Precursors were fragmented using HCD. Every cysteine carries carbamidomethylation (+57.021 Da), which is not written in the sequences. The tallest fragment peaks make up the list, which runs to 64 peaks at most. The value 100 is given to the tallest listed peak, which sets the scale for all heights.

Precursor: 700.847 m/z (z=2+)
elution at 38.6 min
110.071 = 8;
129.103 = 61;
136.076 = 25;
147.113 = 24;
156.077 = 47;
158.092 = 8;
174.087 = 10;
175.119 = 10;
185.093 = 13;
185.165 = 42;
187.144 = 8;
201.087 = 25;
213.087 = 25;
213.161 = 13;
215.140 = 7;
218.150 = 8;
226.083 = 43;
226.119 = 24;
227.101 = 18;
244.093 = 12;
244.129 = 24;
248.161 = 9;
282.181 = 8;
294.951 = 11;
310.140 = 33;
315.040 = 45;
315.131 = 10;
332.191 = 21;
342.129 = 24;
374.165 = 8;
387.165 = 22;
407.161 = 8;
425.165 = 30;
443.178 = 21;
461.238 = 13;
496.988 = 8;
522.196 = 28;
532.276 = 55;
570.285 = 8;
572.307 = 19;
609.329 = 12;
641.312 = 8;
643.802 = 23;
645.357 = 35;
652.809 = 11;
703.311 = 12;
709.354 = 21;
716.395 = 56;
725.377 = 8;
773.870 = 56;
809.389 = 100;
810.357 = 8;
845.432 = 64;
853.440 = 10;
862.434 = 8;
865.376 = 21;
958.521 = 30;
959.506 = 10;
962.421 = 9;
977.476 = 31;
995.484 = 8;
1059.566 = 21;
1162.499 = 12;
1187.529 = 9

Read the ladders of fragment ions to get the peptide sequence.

From precursor m/z 700.847 and charge 2+, the neutral mass comes to 1399.679 Da.

Start at 19.018 (water plus a proton) and follow the y series from the C-terminus:
y1 147.113: +128.095 = K
y2 218.150: +71.037 = A
y3 332.191: +114.041 = N
y4 461.238: +129.047 = E
y5 532.276: +71.038 = A
y6 645.357: +113.081 = L/I
y7 716.395: +71.038 = A
y8 845.432: +129.037 = E
y9 958.521: +113.089 = L/I
y10 1059.566: +101.045 = T
The last y ion falls 341.12 short of MH+, which corresponds to a gap, not read here

b series read N-terminus first; origin at a proton (1.007):
b2 213.087: +212.080 = a gap, perhaps D + P
b3 342.129: +129.042 = E
b4 443.178: +101.049 = T

Sequence with mass gaps: <212.080>ETLEALAENAK. Read L as L or I.

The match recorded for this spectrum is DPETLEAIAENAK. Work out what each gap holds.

212.080: DP, 212.080 by calculation
Total: 1399.683 Da calculated, 1399.679 Da from the precursor.

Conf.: 99%
Ion assignments: y1-H2O = 129.103; y1 = 147.113; a2 = 185.093; b2 = 213.087; y2 = 218.150; int AEN = 315.131; y3 = 332.191; b3 = 342.129; b4-H2O = 425.165; b4 = 443.178; y4 = 461.238; y5 = 532.276; int PETLEA = 641.312; y6 = 645.357; y7 = 716.395; y8 = 845.432; y9 = 958.521; y10 = 1059.566